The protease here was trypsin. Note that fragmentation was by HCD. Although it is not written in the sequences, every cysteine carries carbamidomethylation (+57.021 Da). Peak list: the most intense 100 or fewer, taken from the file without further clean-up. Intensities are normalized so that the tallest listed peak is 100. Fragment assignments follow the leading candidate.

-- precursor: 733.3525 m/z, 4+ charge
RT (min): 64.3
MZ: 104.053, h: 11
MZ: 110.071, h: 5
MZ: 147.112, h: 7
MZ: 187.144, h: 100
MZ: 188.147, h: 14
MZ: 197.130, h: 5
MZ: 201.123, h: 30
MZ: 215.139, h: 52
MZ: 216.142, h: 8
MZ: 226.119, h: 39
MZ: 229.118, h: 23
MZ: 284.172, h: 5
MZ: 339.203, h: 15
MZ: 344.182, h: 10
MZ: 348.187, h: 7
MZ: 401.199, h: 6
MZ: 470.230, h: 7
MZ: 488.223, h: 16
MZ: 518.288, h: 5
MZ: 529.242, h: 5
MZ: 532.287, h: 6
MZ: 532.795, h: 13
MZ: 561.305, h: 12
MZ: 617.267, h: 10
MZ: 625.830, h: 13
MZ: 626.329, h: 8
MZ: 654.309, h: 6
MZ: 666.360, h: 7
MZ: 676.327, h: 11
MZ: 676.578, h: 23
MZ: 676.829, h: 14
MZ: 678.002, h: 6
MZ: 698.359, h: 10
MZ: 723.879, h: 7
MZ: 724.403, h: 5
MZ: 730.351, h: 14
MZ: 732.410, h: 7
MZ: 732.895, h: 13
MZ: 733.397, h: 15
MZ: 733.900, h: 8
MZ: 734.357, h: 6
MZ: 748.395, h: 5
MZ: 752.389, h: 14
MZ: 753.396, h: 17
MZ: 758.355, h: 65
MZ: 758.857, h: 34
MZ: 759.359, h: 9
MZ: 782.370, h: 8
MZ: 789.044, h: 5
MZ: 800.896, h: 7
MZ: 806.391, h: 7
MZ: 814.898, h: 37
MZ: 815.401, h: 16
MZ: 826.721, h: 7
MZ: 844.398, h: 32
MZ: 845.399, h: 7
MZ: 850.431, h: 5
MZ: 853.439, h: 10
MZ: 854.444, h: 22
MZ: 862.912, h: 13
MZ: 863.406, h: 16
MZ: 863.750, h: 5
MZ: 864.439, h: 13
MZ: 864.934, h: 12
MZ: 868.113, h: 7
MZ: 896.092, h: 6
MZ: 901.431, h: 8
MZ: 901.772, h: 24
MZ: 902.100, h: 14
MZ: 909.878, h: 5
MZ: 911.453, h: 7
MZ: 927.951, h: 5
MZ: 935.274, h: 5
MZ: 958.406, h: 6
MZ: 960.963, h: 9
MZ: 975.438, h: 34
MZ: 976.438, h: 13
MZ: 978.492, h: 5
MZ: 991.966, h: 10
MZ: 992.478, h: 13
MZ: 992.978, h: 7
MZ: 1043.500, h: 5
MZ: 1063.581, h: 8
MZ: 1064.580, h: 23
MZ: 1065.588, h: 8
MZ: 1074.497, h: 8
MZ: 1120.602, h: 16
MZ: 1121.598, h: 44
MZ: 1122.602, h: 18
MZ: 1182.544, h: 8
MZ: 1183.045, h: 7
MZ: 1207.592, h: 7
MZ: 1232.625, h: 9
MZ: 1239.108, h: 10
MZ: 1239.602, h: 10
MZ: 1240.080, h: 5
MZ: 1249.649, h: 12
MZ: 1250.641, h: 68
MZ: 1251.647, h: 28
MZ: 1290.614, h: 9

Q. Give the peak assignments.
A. 758.355 b14++, 814.898 b15++, 975.438 y8+, 758.857 b14++ 13C, 844.398 y7+, 201.123 a2+, 901.772 y24+++ 13C, 676.578 y24++++ 13C, 229.118 b2+, 863.406 b16-H2O++, 815.401 b15++ 13C, 488.223 y8++, 339.203 int(PQL), 902.100 y24+++ 13C2, 676.829 y24++++ 13C2, 730.351 y6+, 862.912 y15++, 976.438 y8+ 13C, 104.053 imm. M, 676.327 y24++++, 1239.108 y22++, 617.267 y5+, 1239.602 y22++ 13C, 960.963 y17++, 759.359 b14++ 13C2, 1182.544 y21++, 901.431 y24+++, 1074.497 y9+, 806.391 b15-NH3++, 845.399 y7+ 13C, 666.360 y6-CH4SO+, 147.112 y1+, 1183.045 y21++ 13C, 470.230 y4+, 958.406 y8-NH3+, 654.309 int(PQLAED), 284.172 y2+, 978.492 b18++, 110.071 imm. H, 529.242 y9-NH3++

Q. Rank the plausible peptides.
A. {"VEPQLAEDQPVHGDLDLVMNLM[Oxidation]DAHK": 0.99}
Apparently also in the isolation window: TIEGPLTSFGLSNK/2 at m/z 732.39, with 215.139 b2+, 344.182 b3+, 348.187 y3+, 752.389 y7+, 853.439 y8+, 1063.581 y10+, 1120.602 y11+